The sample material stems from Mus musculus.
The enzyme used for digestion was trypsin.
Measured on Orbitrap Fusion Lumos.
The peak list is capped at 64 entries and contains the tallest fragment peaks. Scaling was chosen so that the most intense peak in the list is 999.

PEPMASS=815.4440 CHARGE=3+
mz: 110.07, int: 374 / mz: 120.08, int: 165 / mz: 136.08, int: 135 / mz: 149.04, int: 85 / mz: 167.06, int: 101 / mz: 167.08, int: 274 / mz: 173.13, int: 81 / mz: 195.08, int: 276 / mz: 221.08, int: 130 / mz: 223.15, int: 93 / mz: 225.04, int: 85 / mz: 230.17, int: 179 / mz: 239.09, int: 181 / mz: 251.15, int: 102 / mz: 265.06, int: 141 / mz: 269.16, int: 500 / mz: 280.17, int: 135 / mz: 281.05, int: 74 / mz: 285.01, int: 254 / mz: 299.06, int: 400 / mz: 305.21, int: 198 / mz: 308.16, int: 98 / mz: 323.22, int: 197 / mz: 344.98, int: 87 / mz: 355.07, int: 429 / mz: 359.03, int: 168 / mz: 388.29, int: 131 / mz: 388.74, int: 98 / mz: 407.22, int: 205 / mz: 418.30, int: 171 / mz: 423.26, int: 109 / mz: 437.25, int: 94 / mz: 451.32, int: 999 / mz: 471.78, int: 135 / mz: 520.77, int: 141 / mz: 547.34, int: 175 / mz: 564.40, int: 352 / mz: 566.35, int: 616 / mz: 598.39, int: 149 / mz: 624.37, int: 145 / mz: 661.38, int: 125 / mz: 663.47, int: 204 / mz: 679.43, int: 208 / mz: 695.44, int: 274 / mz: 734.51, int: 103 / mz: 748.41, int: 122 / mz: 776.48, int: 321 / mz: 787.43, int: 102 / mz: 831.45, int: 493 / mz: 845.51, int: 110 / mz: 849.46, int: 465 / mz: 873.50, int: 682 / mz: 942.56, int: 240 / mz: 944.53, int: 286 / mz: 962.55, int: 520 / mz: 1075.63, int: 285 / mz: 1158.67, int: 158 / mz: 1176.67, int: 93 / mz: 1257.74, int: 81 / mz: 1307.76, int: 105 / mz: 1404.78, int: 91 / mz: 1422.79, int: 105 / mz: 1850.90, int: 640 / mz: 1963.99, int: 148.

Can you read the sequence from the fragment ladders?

From precursor m/z 815.4440 and charge 3+, the neutral mass comes to 2443.310 Da.

The y-ion series, read from the C-terminus, with a start of 19.018 (water plus a proton):
y1 451.32: +432.30 = K(+304.21)
y2 566.35: +115.03 = D
y3 679.43: +113.08 = L/I
y4 776.48: +97.05 = P
From the final y ion to the whole peptide (MH+): 1667.84 = an unassigned stretch

b series, read from the N-terminus, starting from a proton (1.007):
b1 418.30: +417.29 = L/I with the terminal +304.21
b2 547.34: +129.04 = E
b3 661.38: +114.04 = N
b4 748.41: +87.03 = S
b5 849.46: +101.05 = T
b6 962.55: +113.09 = L/I
b7 1075.63: +113.08 = L/I
b8 1176.67: +101.04 = T
b10 1404.78: +228.11 = perhaps D + L/I, or E + V, or M + P (order unknown)

b 1404.78 plus y 776.48 differs from the neutral mass plus two protons by 264.06 = an unassigned stretch

Partial sequence: [+304.2071]-LENSTLLT{228.11}{264.06}PLDK[+304.2071]. L stands for leucine or isoleucine, which have the same mass.

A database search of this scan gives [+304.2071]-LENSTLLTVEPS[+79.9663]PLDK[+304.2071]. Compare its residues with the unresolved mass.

228.11 Da is VE, whose residues add up to 228.111.
264.06 Da is PS[+79.9663], whose residues add up to 264.051.
Its calculated mass is 2443.311 Da, and the precursor gives 2443.310.

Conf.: 99%
Marked peaks: int(PS[+79.9663]) = 265.06, whole tag = 305.21, y4 2+ = 388.74, b1 = 418.30, y5-H3PO4 2+ = 423.26, y1 = 451.32, y6-H3PO4 2+ = 471.78, y6 2+ = 520.77, b2 = 547.34, y2 = 566.35, b3 = 661.38, y3 = 679.43, b4 = 748.41, y4 = 776.48, b5-H2O = 831.45, y5-H3PO4 = 845.51, b5 = 849.46, y6-H3PO4 = 942.56, b6-H2O = 944.53, b6 = 962.55, b7 = 1075.63, b8-H2O = 1158.67, b8 = 1176.67, b9-H2O = 1257.74, b10 = 1404.78